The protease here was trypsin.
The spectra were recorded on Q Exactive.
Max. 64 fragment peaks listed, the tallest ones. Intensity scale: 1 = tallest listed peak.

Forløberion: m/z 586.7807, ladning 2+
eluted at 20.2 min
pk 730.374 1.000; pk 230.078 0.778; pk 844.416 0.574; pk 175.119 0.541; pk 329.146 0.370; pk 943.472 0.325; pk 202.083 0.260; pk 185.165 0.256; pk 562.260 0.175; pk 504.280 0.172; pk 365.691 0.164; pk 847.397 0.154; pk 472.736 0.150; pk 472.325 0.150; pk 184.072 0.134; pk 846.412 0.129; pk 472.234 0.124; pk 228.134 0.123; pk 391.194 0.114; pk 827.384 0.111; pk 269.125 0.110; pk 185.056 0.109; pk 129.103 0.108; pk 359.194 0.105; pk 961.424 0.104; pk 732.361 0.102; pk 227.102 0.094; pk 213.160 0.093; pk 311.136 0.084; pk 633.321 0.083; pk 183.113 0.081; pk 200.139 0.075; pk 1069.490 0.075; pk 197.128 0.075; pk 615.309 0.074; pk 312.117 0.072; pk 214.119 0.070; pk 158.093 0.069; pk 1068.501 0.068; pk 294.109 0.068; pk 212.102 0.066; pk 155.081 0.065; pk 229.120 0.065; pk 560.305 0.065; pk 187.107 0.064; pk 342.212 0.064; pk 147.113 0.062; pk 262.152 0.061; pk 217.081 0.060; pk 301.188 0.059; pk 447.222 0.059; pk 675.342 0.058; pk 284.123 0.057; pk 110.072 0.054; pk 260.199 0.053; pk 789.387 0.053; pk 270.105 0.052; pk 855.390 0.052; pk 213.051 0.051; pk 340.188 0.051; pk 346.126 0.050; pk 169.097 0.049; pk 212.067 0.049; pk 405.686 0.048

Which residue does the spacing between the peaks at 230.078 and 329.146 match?
The gap equals 99.068 and corresponds to valine (V), which has a residue mass of 99.068.

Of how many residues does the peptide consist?
It has 10 residues.

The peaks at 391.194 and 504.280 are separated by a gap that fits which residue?
It works out to 113.086, which fits leucine or isoleucine (L/I) (residue mass 113.084).

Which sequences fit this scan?
#1 NDVNPEITDR: firm, 99%

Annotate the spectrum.
175.12 y1, 391.19 y3, 504.28 y4, 633.32 y5, 730.37 y6, 365.69 y6^2, 844.42 y7, 230.08 b2, 329.15 b3, 158.09 y1-NH3, 615.31 y5-H2O, 827.38 y7-NH3, 212.07 b2-H2O, 213.05 b2-NH3, 311.14 b3-H2O, 312.12 b3-NH3, 202.08 a2, 212.10 int(NP), 214.12 int(VN), 217.08 int(TD), 227.10 int(PE), 340.19 int(PEI)